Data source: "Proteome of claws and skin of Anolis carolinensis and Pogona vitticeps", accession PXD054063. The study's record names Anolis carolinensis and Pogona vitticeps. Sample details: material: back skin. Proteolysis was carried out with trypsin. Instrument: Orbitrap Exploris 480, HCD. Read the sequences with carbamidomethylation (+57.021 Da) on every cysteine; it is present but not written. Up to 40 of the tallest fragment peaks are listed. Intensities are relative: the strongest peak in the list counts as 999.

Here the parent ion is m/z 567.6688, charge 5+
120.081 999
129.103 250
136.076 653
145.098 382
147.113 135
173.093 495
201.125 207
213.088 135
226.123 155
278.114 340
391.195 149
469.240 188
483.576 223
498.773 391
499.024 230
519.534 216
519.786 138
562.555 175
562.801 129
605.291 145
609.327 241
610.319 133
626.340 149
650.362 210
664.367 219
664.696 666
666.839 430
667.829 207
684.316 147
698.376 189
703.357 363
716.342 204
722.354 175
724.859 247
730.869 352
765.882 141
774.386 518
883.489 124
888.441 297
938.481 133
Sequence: YK[Carbamyl]MNFPAEEEFPDLTKHNNHMAK
Match confidence: 10%
Lower-ranked matches: YKMNFPAEEEFPDLTK[Carbamyl]HNNHMAK (prob. 10%); something else (prob. 80%)
Observed mass: 2833.308 Da
Fragment assignments for the first candidate:
  120.081 imm. F
  129.103 y1-H2O
  136.076 imm. Y
  147.113 y1
  201.125 y2-NH3
  469.240 y12+++
  703.357 y12++